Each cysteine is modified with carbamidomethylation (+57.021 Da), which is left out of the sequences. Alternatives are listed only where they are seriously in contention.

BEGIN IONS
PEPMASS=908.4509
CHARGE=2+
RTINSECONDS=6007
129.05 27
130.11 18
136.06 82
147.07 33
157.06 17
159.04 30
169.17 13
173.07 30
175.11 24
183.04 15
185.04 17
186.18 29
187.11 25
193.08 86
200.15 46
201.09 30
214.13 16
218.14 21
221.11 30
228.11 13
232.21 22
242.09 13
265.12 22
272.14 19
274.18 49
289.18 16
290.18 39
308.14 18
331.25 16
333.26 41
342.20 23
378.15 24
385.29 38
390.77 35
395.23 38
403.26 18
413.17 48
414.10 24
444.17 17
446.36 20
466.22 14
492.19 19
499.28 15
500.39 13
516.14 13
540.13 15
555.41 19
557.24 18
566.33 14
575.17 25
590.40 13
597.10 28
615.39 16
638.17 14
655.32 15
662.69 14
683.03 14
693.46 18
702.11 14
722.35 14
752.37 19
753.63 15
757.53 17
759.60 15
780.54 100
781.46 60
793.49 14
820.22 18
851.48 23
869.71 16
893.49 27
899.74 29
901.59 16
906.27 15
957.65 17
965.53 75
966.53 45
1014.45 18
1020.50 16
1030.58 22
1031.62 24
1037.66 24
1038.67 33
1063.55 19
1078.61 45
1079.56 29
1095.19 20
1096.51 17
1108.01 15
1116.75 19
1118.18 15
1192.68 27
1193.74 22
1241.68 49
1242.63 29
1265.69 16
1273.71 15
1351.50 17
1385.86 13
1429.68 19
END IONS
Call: TGDLGMYLGGELYITGR
Posterior probability: 99%
Matched intensity: 28%
Neutral mass: 1814.887 Da
Identified fragments:
- 175.11: y1+
- 232.21: y2+
- 333.26: y3+
- 446.36: y4+
- 722.35: y6+
- 851.48: y7+
- 965.53: y9+
- 1078.61: y10+
- 1241.68: y11+
- 1429.68: y13+
- 159.04: b2+
- 274.18: b3+
- 444.17: b5+
- 575.17: b6+
- 214.13: y2-H2O+
- 557.24: b6-H2O+
- 899.74: precursor-H2O++
- 136.06: imm. Y
- 966.53: y9+ iso1
- 1079.56: y10+ iso1
- 1242.63: y11+ iso1

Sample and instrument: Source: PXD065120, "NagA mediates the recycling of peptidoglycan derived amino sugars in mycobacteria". Species of origin: Mycolicibacterium smegmatis. The sample: material: whole cells; medium: Middlebrook 7H9; time: mid-exponential phase (OD600 0.8); genotype: nagA deletion mutant. For digestion, trypsin was used. The instrument in this experiment was Orbitrap Fusion. MS2 resolution: low (0.5 m/z tolerance).